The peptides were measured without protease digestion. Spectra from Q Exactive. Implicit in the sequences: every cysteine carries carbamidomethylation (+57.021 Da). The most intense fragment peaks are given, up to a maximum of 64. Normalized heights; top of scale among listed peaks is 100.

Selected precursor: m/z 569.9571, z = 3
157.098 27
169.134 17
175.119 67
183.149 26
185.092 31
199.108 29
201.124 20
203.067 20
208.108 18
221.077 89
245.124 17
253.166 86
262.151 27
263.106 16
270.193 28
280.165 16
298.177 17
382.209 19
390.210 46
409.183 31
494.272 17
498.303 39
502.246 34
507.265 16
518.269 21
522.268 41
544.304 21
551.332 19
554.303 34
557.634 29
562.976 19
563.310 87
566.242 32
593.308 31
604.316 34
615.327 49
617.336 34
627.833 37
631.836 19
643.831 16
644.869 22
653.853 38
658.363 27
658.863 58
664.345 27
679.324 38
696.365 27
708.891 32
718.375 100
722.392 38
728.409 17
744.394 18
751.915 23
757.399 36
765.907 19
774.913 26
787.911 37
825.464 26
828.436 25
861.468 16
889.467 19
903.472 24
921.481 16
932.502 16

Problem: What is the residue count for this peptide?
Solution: Residue count: 17.

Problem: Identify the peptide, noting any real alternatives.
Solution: SPSHIAAKEPTPSIASD 99%

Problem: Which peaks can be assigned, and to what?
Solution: 157.098: a2 | 185.092: b2 | 203.067: y2-H2O | 221.077: y2 | 280.165: internal PSI-H2O | 298.177: internal PSI | 409.183: b4 | 494.272: a5 | 522.268: b5 | 593.308: b6 | 643.831: b13-NH3++ | 664.345: b7 | 744.394: b15++ | 787.911: b16++ | 903.472: b9-H2O | 921.481: b9

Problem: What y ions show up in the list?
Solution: y2.

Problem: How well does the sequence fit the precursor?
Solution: Calculated m/z 569.9565 implies an error of +1.1 ppm.

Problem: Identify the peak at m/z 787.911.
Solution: The ion observed at m/z 787.911 is b16++. It represents the first 16 residues (SPSHIAAKEPTPSIAS), charge 2+.

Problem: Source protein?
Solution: Extended synaptotagmin-2 (Esyt2, Q3TZZ7, Mus musculus), residues 667 to 683.